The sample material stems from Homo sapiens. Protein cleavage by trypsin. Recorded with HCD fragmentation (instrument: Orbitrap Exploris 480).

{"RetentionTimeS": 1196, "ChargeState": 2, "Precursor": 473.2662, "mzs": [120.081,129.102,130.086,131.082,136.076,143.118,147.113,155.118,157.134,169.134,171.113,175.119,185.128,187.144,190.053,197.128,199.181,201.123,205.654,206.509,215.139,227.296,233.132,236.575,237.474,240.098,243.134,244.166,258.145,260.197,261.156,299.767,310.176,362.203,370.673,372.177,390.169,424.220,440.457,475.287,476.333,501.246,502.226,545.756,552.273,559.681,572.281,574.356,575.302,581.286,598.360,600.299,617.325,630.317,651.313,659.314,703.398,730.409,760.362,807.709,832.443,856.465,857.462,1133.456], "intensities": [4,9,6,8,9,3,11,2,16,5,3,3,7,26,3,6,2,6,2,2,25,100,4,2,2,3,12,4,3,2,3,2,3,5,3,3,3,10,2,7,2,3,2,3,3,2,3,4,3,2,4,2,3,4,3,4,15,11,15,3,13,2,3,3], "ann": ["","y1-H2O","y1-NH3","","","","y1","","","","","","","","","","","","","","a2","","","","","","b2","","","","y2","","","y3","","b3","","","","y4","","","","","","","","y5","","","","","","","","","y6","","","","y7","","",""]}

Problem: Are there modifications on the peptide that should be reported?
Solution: Nope.

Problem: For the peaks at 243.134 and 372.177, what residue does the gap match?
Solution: Observed difference: 129.043. Matching residue: glutamate (E). Residue mass: 129.043.

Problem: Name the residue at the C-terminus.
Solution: Lysine, symbol K.

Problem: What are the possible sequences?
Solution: LEEVLTNK (prob. 0.99)

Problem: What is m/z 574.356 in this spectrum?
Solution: The ion at m/z 574.356 is y5, corresponding to the last 5 residues (VLTNK), charge 1+.